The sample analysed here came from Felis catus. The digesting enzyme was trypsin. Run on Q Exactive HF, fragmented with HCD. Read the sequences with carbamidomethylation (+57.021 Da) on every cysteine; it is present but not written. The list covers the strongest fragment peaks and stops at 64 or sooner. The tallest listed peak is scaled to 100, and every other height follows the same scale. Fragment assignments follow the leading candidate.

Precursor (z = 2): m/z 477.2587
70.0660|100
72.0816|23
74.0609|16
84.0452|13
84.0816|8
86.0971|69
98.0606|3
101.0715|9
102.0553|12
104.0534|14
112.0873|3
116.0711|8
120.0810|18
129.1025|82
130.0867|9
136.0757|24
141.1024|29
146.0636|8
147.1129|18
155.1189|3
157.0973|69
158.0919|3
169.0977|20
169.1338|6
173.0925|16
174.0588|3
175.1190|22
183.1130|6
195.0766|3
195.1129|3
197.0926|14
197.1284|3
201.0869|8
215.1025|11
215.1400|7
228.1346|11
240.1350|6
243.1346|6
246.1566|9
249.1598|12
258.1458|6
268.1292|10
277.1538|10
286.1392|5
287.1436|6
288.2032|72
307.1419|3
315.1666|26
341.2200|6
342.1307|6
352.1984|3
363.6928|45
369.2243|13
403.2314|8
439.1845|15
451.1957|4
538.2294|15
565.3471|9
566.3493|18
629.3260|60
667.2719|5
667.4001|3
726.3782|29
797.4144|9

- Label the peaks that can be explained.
  immonium P (70.0660), a2 (129.1025), y2 (288.2032), b2 (157.0973), immonium L/I (86.0971), y5 (629.3260), y6^2 (363.6928), y6 (726.3782), int AP-CO (141.1024), y5^2 (315.1666), immonium V (72.0816), y1 (175.1190), int AP (169.0977), int PPED (439.1845), immonium E-H2O (84.0452), immonium E (102.0553), b3 (228.1346), y7 (797.4144), y3 (403.2314), int PED (342.1307), y1-NH3 (158.0919), immonium R-NH3 (112.0873), int PP (195.1129)

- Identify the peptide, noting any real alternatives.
  GVAPPEDLR, near certain

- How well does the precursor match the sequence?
  The calculated value is m/z 477.2562, and the resulting error is +5.3 ppm.